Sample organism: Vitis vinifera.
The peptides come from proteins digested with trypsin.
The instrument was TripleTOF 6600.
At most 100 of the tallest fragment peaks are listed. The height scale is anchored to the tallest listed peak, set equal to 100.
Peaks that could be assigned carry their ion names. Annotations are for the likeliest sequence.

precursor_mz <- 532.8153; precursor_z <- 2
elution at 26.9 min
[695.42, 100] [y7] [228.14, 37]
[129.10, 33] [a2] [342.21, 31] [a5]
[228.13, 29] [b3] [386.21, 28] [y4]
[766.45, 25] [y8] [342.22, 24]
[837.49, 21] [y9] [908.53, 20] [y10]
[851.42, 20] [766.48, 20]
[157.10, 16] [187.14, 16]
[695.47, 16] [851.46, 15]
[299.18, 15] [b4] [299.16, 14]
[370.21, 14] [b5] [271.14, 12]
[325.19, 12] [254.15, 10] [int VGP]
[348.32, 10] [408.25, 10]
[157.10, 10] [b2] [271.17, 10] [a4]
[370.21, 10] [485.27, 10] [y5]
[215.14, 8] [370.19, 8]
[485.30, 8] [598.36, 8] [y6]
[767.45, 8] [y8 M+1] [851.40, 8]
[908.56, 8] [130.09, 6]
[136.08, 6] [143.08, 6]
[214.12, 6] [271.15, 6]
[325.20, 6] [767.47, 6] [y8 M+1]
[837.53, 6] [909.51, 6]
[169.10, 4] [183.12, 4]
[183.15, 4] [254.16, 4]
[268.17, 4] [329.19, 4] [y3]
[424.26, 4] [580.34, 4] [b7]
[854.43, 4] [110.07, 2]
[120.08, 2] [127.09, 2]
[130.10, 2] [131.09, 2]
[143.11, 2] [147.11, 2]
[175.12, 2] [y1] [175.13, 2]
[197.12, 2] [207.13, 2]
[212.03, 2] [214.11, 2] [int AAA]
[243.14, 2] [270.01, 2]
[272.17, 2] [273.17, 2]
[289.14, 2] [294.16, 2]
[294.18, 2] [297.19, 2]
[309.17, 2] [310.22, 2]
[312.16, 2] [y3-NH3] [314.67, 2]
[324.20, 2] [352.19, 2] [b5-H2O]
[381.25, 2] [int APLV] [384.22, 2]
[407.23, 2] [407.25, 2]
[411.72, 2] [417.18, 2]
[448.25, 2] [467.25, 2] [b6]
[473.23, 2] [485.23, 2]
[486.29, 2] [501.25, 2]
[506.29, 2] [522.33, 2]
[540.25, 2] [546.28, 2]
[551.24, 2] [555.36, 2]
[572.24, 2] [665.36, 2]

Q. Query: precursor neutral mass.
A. 1063.616 Da, obtained as 2 × (m/z − 1.00728).

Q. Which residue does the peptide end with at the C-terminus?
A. It is arginine (R).

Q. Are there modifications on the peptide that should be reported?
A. No, none to report.

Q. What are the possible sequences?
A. GVAAAPLVGPGR
Reliability: very strong, 99%
Not ruled out: -

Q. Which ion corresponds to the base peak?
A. At m/z 695.42 the ion is y7, which denotes the last 7 residues (PLVGPGR), charge 1+.

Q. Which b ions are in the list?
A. b2, b3, b4, b5, b6 and b7.

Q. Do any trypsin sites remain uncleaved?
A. The peptide contains none.

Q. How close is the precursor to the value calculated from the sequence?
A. The theoretical value, m/z 532.8142, yields a relative error of +2.1 ppm.